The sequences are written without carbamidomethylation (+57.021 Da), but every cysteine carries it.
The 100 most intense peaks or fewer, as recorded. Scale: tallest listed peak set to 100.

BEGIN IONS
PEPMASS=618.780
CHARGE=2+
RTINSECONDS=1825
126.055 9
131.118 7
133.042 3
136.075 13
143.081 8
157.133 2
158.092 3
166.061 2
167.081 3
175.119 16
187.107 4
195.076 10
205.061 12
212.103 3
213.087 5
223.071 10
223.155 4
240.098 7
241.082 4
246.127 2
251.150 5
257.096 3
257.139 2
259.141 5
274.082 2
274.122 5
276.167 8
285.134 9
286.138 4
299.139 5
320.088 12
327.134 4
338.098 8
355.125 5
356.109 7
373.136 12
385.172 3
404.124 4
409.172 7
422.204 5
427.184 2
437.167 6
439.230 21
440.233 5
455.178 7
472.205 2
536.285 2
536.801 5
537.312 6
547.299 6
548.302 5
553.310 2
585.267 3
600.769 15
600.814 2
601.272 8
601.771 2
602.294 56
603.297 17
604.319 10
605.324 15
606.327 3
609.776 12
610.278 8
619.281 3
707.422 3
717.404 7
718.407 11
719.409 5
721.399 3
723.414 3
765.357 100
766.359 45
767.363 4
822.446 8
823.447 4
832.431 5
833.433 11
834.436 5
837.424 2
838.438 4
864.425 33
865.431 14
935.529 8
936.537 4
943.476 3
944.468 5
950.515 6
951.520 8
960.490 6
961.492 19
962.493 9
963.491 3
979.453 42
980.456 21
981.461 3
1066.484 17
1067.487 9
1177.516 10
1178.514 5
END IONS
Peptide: (+42.01)-QSDVYYYTR - 0.90
Molecular formula: C56H77N13O19
Share of listed intensity explained: 57%
Cleavages seen: 8 of 8
From protein: Two component regulator three Y domain protein (Fjoh_0602, A5FMD2)
Species: Flavobacterium johnsoniae
Measured neutral mass: 1235.545 Da
Identified fragments: 765.36 y5, 602.29 y4, 766.36 y5 13C, 979.45 y7, 864.43 y6, 980.46 y7 13C, 439.23 y3, 1066.48 y8, 603.30 y4 13C, 175.12 y1, 865.43 y6 13C, 136.08 Imm-Y, 609.78 p-H2O^2+, 373.14 b3, 1067.49 y8 13C, 610.28 p-H2O^2+ 13C, 276.17 y2, 143.08 a1, 356.11 b3-NH3, 240.10 b2-H2O, 455.18 b4-NH3, 422.20 y3-NH3, 259.14 y2-NH3, 355.13 b3-H2O, 299.14 internal YY-CO, 440.23 y3 13C, 241.08 b2-NH3, 327.13 internal YY, 767.36 y5 13C2, 981.46 y7 13C2, 585.27 y4-NH3, 158.09 y1-NH3, 472.21 b4

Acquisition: The sample was prepared from Flavobacterium johnsoniae UW101. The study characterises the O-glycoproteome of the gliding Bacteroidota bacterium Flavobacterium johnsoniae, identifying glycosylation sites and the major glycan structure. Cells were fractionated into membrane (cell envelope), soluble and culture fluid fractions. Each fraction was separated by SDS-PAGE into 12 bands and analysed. The enzyme used for digestion was trypsin. The measurements were made on Orbitrap Fusion Lumos.